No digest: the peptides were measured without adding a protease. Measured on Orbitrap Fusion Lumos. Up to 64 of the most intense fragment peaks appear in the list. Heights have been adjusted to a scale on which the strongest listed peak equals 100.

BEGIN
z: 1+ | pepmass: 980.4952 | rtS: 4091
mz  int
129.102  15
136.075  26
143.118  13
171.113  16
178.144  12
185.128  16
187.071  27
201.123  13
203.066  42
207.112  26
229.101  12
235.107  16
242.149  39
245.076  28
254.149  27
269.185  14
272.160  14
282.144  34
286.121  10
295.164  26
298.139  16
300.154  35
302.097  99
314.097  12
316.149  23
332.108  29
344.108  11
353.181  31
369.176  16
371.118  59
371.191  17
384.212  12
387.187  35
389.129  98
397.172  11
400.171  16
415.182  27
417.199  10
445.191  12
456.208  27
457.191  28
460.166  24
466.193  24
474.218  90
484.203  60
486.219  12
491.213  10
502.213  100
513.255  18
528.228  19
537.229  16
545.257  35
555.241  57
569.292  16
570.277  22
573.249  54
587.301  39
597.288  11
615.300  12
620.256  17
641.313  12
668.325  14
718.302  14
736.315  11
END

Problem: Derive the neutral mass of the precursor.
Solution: 979.488 Da, where the mass equals 1 times (m/z − 1.00728).

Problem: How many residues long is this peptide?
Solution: Length: 9 residues.

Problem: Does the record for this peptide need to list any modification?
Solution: No reportable modification.

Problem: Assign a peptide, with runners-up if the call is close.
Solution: ISDEGIAYL
Certainty: near certain

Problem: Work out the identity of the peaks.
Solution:
136.075  Y immonium
201.123  b2
295.164  y2
316.149  b3
417.199  a4
445.191  b4
474.218  a5
484.203  b5-H2O
502.213  b5
587.301  a6
597.288  b6-H2O
615.300  b6
668.325  b7-H2O

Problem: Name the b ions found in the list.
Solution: b2, b3, b4, b5 and b6.

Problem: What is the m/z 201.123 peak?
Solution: Assignment for m/z 201.123: b2, i.e. the first 2 residues (IS), charge 1+.

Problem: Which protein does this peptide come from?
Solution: Replication factor C subunit 4 (RFC4, P35249), residues 222 to 230.